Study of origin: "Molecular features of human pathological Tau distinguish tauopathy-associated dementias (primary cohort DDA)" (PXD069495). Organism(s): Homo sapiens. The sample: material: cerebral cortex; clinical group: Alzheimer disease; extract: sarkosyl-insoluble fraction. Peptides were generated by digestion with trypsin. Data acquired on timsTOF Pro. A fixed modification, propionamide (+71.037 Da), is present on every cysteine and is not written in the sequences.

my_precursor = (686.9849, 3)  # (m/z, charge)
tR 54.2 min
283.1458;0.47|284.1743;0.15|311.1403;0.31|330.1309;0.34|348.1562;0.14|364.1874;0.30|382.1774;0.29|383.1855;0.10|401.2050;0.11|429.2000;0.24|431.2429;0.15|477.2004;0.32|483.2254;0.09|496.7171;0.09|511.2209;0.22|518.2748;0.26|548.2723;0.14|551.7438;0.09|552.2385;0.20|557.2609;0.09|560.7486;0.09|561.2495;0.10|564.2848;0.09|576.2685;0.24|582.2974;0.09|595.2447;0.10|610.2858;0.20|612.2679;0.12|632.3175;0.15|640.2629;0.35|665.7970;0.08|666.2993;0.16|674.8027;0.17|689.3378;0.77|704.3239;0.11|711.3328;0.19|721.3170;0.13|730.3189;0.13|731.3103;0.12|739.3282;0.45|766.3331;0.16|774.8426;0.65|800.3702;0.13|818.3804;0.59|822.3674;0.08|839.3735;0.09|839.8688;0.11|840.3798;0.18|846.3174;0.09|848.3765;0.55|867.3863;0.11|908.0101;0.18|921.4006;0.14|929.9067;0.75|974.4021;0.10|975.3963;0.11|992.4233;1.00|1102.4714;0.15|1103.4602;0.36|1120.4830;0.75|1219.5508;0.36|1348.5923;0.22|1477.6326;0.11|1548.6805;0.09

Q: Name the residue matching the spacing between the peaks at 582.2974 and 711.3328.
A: A gap of 129.0354 fits glutamate (E), residue mass 129.0426.

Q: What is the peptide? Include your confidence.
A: TVYFAEEVQCEGNSFHK
Certainty: very high, 99%
Runners-up: none found

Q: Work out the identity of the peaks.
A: 283.1458 (int YF-CO); 284.1743 (y2); 311.1403 (int YF); 330.1309 (int AEE); 348.1562 (int FAE); 364.1874 (b3); 382.1774 (int YFA); 429.2000 (int AEEV); 431.2429 (y3); 477.2004 (int FAEE); 496.7171 (y8(2+)); 511.2209 (int YFAE); 518.2748 (y4); 551.7438 (y9-H2O(2+)); 552.2385 (y9-NH3(2+)); 560.7486 (y9(2+)); 561.2495 (y9(2+) isotope); 564.2848 (b5-H2O); 582.2974 (b5); 610.2858 (y10(2+)); 632.3175 (y5); 665.7970 (y11-H2O(2+)); 666.2993 (y11-NH3(2+)); 674.8027 (y11(2+)); 689.3378 (y6); 711.3328 (b6); 730.3189 (y12-H2O(2+)); 739.3282 (y12(2+)); 766.3331 (y13-NH3(2+)); 774.8426 (y13(2+)); 800.3702 (y7-H2O); 818.3804 (y7); 822.3674 (b7-H2O); 839.3735 (y14-H2O(2+)); 839.8688 (y14-NH3(2+)); 840.3798 (b7); 848.3765 (y14(2+)); 921.4006 (y15-NH3(2+)); 929.9067 (y15(2+)); 974.4021 (y8-H2O); 975.3963 (y8-NH3); 992.4233 (y8); 1102.4714 (y9-H2O); 1103.4602 (y9-NH3); 1120.4830 (y9); 1219.5508 (y10); 1348.5923 (y11); 1477.6326 (y12); 1548.6805 (y13)

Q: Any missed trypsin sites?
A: Count: 0.

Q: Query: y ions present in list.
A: y2, y3, y4, y5, y6, y7, y8, y9, y10, y11, y12, y13, y14 and y15.

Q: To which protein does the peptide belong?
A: Cysteine and glycine-rich protein 1 (CSRP1, P21291), residues 16 to 32.

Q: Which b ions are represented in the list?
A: b3, b5, b6 and b7.